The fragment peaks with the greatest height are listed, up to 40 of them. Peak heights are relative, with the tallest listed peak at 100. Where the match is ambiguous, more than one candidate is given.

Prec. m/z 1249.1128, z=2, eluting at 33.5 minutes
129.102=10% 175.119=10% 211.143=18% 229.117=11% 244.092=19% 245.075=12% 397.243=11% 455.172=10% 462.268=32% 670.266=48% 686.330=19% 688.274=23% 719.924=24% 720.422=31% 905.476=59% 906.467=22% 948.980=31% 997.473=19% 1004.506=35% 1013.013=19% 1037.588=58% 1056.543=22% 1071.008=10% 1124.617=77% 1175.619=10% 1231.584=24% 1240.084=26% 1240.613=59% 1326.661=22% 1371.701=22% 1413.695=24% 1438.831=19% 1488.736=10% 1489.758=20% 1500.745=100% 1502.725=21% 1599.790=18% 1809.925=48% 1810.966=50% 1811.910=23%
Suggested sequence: EDLDQSPLVSSSDSPPRPQPAFK
Probability correct: 99%
Modified residues: none | Chemical formula: C108H169N29O39 | Calculated monoisotopic mass: 2496.2132 Da | Precursor error: -0.9 ppm | Intensity explained: 70% | Bonds covered: 11 of 22
Interpreted peaks:
y14: 1500.75
y10: 1124.62
y17^2+: 905.48
prec-NH3^2+: 1240.61
y9: 1037.59
y17: 1809.93
b6-H2O: 670.27
y19-NH3^2+: 1004.51
y4: 462.27
y18^2+: 948.98
prec-H2O^2+: 1240.08
y13: 1413.70
b6: 688.27
y12: 1326.66
b9: 997.47
internal DQ: 244.09
y19^2+: 1013.01
y15: 1599.79
internal PL: 211.14
b2: 245.08
internal SPLV: 397.24
internal DL: 229.12
y1-H2O: 129.10
b4-H2O: 455.17

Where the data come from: Taxon: Homo sapiens. Conditions of this sample: run type: fraction series; strain: HCCLM3; material: cells; health: hepatocellular carcinoma; method: Q Exactive, data-dependent LC-MS/MS. These are HCD spectra.